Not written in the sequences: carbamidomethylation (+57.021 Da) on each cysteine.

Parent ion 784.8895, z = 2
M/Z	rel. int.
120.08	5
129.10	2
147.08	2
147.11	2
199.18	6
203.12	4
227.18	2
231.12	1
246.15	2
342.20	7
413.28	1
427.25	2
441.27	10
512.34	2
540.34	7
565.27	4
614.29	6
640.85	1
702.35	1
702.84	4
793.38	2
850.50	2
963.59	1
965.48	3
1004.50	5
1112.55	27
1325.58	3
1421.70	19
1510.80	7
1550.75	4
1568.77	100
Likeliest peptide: LLDDYRLDRENF
Confidence in the match: very high
Other contenders: none
Modifications: none
Molecular formula: C69H105N19O23
Intensity explained: 69%
Backbone bonds with an ion: 6 of 11
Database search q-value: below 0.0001
Protein match: 2:oxoacid-ferredoxin oxidoreductase, beta subunit (NVIE_029490, A0A060HW13)
Protein positions: 314-325
Measured neutral mass: 1567.764 Da
Stretches of unproven order: Y5-R6, L7-D8, R9-N11
Fragment matches:
120.08	Imm-F
199.18	a2
227.18	b2
342.20	b3
565.27	y4
614.29	y9++
702.35	b11++
793.38	y6
1004.50	b8
1112.55	y8
1325.58	y10-NH3
1568.77	precursor

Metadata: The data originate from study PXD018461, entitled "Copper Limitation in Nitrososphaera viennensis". The sample comes from Nitrososphaera viennensis EN76. Sample details: strain: EN76; material: cells; treatment: copper limitation (TETA chelator); time: 13 days; extract: TRIzol protein extract. Digestion enzyme: trypsin. What were the spectra measured on? Q Exactive Plus. Charge deconvolution was applied to those fragments whose charge was readable.